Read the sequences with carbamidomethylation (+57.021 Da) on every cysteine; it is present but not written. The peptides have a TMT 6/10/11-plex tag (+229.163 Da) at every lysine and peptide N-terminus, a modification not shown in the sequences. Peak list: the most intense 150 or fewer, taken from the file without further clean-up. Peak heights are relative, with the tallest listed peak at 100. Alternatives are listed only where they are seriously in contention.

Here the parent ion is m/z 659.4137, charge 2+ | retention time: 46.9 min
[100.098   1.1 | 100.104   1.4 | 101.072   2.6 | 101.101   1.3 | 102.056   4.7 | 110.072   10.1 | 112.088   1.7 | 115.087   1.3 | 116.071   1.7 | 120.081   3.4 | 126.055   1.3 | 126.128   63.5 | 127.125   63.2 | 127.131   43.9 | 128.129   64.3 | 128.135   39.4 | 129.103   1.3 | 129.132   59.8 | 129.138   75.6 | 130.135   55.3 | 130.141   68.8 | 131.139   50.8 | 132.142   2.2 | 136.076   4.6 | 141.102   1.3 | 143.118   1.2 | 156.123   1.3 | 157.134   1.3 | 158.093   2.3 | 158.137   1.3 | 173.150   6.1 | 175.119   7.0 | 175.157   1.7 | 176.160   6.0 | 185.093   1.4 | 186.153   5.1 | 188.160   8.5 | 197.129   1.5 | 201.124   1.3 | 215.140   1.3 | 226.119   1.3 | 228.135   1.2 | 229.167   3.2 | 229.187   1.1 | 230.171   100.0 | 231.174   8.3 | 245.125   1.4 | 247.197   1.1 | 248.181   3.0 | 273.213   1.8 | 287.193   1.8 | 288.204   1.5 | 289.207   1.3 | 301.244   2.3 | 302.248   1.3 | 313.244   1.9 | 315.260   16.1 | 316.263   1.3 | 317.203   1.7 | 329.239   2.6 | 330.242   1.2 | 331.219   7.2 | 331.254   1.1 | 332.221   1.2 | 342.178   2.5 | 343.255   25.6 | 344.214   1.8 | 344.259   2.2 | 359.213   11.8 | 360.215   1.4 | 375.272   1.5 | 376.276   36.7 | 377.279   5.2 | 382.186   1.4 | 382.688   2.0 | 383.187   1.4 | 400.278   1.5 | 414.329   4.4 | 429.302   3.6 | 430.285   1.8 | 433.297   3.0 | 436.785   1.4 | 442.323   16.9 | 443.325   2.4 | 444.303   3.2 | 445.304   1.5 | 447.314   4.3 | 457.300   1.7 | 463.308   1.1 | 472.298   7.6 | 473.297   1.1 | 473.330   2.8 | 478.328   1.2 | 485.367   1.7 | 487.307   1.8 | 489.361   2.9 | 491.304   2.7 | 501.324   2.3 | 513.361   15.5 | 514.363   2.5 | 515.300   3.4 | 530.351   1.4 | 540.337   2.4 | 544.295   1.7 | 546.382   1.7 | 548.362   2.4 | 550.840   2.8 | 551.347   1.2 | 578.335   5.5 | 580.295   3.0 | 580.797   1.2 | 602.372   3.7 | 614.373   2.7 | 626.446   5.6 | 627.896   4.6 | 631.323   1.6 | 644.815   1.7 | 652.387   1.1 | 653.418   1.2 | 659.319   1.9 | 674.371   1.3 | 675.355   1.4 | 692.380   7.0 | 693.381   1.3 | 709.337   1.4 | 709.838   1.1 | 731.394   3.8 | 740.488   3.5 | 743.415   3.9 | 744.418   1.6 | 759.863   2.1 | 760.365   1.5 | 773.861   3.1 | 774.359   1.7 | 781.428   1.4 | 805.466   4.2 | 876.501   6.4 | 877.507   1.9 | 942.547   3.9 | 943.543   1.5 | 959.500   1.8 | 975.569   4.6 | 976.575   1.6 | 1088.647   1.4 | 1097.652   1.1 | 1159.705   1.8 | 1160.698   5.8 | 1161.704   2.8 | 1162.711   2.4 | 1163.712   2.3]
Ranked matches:
1. LVALNSDK (confidence 99%)
Monoisotopic mass: 1316.8069 Da
Precursor error: +4.5 ppm
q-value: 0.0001
Protein match: Corticosteroid-binding globulin (Serpina6, Q06770)
Matched peaks:
m/z 230.171: tag ion
m/z 129.138: reporter
m/z 130.141: reporter
m/z 128.129: reporter
m/z 126.128: reporter
m/z 127.125: reporter
m/z 129.132: reporter
m/z 130.135: reporter
m/z 131.139: reporter
m/z 127.131: reporter
m/z 128.135: reporter
m/z 376.276: y1
m/z 343.255: b1
m/z 442.323: b2
m/z 315.260: a1
m/z 513.361: b3
m/z 231.174: tag ion M+1
m/z 692.380: y4
m/z 876.501: y6
m/z 626.446: b4
m/z 578.335: y3
m/z 377.279: y1 M+1
m/z 975.569: y7
m/z 414.329: a2
m/z 805.466: y5
m/z 942.547: b7
m/z 740.488: b5
m/z 491.304: y2
m/z 514.363: b3 M+1
m/z 443.325: b2 M+1
m/z 344.259: b1 M+1
m/z 132.142: reporter M+1
m/z 877.507: y6 M+1
m/z 485.367: a3
m/z 976.575: y7 M+1
m/z 943.543: b7 M+1
m/z 675.355: y4-NH3
m/z 674.371: y4-H2O
m/z 316.263: a1 M+1
m/z 693.381: y4 M+1

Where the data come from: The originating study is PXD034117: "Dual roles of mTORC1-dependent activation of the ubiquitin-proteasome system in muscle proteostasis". In terms of species, the sample is from Mus musculus. Conditions of this sample: material: skeletal muscle. For digestion, trypsin was used. Mass spectrometer: Q Exactive HF.